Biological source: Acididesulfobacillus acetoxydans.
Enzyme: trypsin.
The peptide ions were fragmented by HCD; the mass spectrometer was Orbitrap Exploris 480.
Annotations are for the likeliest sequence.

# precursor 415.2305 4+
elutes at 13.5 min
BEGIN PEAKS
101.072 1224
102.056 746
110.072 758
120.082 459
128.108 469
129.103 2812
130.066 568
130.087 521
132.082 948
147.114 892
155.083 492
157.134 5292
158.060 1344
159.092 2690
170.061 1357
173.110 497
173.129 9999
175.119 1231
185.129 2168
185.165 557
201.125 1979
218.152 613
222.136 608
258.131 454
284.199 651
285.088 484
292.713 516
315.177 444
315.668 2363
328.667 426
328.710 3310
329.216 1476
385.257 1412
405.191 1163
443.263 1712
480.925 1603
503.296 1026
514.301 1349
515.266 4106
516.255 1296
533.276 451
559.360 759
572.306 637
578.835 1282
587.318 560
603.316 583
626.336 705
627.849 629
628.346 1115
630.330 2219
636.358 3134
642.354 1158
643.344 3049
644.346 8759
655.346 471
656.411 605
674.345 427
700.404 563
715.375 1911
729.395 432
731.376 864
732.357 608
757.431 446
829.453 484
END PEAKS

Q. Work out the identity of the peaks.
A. 147.114 y1+; 218.152 y2+; 443.263 y5+; 222.136 y5++; 572.306 y6+; 700.404 y7+; 578.835 y11++; 636.358 y12++; 729.395 y13++; 201.125 b2+; 480.925 b13+++; 129.103 y1-H2O+; 130.087 y1-NH3+; 627.849 y12-NH3++; 173.129 a2+; 829.453 p++; 101.072 imm(Q); 102.056 imm(E); 159.092 imm(W)

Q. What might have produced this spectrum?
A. TVWDSQLKKEPGAAK
Estimated probability: 99%

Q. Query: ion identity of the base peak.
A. m/z 173.129 is a2+: the first 2 residues (TV), charge 1+, minus CO.

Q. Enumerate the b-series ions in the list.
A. b2 and b13.

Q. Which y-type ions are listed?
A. y1, y2, y5, y6, y7, y11, y12 and y13.